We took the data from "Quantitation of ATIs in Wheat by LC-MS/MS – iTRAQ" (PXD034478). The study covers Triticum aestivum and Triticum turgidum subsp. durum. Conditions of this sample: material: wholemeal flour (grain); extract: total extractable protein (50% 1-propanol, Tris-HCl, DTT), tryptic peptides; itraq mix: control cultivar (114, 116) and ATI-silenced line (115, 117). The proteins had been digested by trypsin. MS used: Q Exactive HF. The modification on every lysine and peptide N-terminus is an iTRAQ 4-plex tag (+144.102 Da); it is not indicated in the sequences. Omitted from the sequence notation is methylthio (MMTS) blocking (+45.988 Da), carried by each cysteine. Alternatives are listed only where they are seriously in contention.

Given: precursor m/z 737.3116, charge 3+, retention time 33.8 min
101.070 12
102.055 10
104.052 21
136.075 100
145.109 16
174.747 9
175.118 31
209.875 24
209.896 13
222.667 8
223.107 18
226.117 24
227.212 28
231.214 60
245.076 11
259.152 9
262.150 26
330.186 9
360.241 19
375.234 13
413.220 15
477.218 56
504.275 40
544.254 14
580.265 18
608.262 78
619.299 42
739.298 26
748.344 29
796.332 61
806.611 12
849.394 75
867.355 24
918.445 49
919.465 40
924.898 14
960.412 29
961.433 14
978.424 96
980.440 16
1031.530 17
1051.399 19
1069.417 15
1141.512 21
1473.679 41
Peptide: NAM(ox)MMGADSYETEDEISR
Match probability: 0.98
Mods: oxidation on M3
Elemental formula: C85[13C]3H140N23[15N]O36S3
Precursor mass error: +1.6 ppm
Intensity explained: 66%
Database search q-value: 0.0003
Order not shown by the fragments: D8-S9
Peak identities: 136.075 (imm Y), 978.424 (y8), 608.262 (b4), 849.394 (y7), 796.332 (b6), 477.218 (b3), 619.299 (y5), 504.275 (y4), 175.118 (y1), 960.412 (y8-H2O), 748.344 (y6), 262.150 (y2), 739.298 (b5), 867.355 (b7), 1141.512 (y9), 104.052 (imm M), 1051.399 (b9-H2O), 580.265 (a4), 145.109 (intact tag), 1069.417 (b9), 375.234 (y3), 245.076 (int(ED)), 102.055 (imm E), 330.186 (b2), 259.152 (b1)